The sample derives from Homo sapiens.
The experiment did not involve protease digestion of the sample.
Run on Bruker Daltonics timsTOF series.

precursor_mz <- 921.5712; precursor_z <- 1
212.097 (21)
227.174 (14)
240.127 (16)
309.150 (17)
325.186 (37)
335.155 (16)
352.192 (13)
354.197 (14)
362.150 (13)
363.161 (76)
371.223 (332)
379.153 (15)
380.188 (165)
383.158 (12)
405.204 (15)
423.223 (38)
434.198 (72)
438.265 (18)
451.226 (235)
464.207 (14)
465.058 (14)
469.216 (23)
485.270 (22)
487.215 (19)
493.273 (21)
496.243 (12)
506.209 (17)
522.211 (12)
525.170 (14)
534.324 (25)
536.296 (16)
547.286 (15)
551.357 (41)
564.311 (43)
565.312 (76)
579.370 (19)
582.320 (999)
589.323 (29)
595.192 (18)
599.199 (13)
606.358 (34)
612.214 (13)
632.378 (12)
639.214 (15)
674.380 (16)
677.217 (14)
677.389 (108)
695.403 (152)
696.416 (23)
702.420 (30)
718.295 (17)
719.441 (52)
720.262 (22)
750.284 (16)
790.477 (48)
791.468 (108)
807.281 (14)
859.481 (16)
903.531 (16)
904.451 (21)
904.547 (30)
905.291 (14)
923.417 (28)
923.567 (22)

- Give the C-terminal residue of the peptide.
  Leucine or isoleucine (L/I)

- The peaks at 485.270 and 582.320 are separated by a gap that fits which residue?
  The spacing comes out at 97.050. That corresponds to proline (P), residue mass 97.053.

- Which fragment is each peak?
  227.174 [b2]; 309.150 [int PNP]; 325.186 [int IPN]; 371.223 [y4]; 380.188 [int PNPA]; 438.265 [int IIPN]; 451.226 [int PNPAA]; 485.270 [y5]; 534.324 [b5-NH3]; 551.357 [b5]; 582.320 [y6]; 695.403 [y7]; 696.416 [y7 iso1]; 702.420 [b7-NH3]; 719.441 [b7]; 790.477 [b8]; 791.468 [y8-NH3]; 904.547 [precursor-NH3]

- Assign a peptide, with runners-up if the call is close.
  IIIPNPAAL (confidence 99%)

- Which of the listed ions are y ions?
  y4, y5, y6 and y7.

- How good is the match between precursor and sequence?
  A theoretical m/z of 921.5768 puts the error at -6.1 ppm.

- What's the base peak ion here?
  The peak at m/z 582.320 is y6: the last 6 residues (PNPAAL), charge 1+.

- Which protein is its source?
  Zinc finger protein GLIS2 (GLIS2, Q9BZE0), residues 353 to 361.